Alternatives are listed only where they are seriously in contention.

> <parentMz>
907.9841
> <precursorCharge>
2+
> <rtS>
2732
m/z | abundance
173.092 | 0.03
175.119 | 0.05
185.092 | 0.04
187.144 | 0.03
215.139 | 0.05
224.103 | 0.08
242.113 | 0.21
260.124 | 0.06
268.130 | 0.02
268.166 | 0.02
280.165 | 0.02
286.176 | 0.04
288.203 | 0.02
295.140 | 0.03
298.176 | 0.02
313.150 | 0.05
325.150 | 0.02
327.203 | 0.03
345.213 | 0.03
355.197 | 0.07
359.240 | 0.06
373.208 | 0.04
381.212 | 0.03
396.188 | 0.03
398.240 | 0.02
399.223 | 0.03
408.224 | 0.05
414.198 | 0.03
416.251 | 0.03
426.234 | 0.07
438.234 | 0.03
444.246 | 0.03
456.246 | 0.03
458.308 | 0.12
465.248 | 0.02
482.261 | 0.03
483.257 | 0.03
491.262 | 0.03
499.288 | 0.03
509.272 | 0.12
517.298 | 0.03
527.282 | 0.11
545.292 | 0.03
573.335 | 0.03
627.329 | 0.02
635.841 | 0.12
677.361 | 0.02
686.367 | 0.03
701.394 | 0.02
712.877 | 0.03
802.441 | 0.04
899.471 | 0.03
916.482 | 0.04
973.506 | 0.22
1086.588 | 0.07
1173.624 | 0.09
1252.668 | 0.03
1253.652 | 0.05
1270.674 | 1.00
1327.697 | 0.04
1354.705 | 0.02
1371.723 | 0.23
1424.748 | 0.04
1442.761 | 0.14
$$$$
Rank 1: GTTLATPSLGNTQDVALR
How sure: 0.99
Mods: none; Formula: C76H131N23O28; Calculated mass: 1813.9534 Da; Precursor error: +0.1 ppm; Explained intensity: 82%
Fragment matches:
- int AT, 173.092
- y1, 175.119
- int PS, 185.092
- int TL-CO, 187.144
- int TL, 215.139
- b3-H2O, 242.113
- b3, 260.124
- int TLA-H2O, 268.166
- int PSL-H2O, 280.165
- int TLA, 286.176
- y2, 288.203
- int PSL, 298.176
- a4, 345.213
- b4-H2O, 355.197
- y3, 359.240
- b4, 373.208
- int TPSL, 399.223
- int QDVA, 414.198
- a5, 416.251
- b5-H2O, 426.234
- b5, 444.246
- y4, 458.308
- a6, 517.298
- b6-H2O, 527.282
- b6, 545.292
- y5, 573.335
- y12-NH3^2+, 627.329
- y12^2+, 635.841
- y13-H2O^2+, 677.361
- y13^2+, 686.367
- y6, 701.394
- y14-H2O^2+, 712.877
- y7, 802.441
- y8, 916.482
- y9, 973.506
- y10, 1086.588
- y11, 1173.624
- y12-H2O, 1252.668
- y12-NH3, 1253.652
- y12, 1270.674
- y13-NH3, 1354.705
- y13, 1371.723
- y14-H2O, 1424.748
- y14, 1442.761

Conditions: Material from Frankia alni ACN14a was analysed. The sample: strain: ACN14a. Peptides were generated by digestion with trypsin. Source instrument: Q Exactive.